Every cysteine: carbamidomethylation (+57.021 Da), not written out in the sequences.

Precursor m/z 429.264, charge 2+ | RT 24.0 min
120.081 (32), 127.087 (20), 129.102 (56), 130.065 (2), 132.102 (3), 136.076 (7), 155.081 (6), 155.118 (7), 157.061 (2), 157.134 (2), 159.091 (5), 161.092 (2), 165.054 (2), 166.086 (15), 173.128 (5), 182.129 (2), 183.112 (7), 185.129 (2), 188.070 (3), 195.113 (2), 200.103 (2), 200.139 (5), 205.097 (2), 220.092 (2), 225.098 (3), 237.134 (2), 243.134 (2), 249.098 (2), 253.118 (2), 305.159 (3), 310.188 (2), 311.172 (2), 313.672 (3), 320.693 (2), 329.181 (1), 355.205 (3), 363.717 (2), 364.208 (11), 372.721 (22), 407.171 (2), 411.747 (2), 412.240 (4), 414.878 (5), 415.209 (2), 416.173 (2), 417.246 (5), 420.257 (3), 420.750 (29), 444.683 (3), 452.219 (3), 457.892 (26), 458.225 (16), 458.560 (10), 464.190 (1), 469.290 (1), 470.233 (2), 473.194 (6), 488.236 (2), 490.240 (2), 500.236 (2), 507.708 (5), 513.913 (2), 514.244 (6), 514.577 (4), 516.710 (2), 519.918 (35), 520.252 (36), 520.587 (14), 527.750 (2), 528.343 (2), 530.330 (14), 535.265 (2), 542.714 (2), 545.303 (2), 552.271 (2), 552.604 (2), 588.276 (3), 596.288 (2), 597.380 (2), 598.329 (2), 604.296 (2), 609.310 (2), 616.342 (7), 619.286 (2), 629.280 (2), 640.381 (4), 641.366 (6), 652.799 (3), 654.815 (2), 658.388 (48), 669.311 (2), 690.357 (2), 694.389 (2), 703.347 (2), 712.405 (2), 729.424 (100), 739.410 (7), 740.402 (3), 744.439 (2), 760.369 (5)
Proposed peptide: KAQLREL - 99%
PTMs: none
Molecular formula: C37H68N12O11
Share of listed intensity explained: 34%
Bonds covered: 6 of 6
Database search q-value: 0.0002
Protein: Small ribosomal subunit protein eS7 (RPS7, P62081)
Position in protein: 37-43
Protein's organism: Homo sapiens
Observed mass: 856.513 Da
Order taken from the database: none
Assignments:
- 132.10: y1
- 182.13: b2-H2O
- 183.11: b2-NH3
- 200.14: b2
- 243.13: y2-H2O
- 310.19: b3-H2O
- 311.17: b3-NH3
- 320.69: y5-H2O²⁺
- 355.21: b6-NH3²⁺
- 363.72: b6²⁺
- 417.25: y3
- 420.26: precursor-H2O²⁺
- 420.75: precursor-NH3²⁺
- 469.29: internal AQLR
- 530.33: y4
- 597.38: b5
- 640.38: y5-H2O
- 641.37: y5-NH3
- 658.39: y5
- 712.41: y6-NH3
- 729.42: y6

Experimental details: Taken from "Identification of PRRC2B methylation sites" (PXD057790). Sample origin: Homo sapiens. Sample details: strain: HEK 293T; extract: chymotrypsin digest. enzyme=chymotrypsin. Measured on Q Exactive (HCD).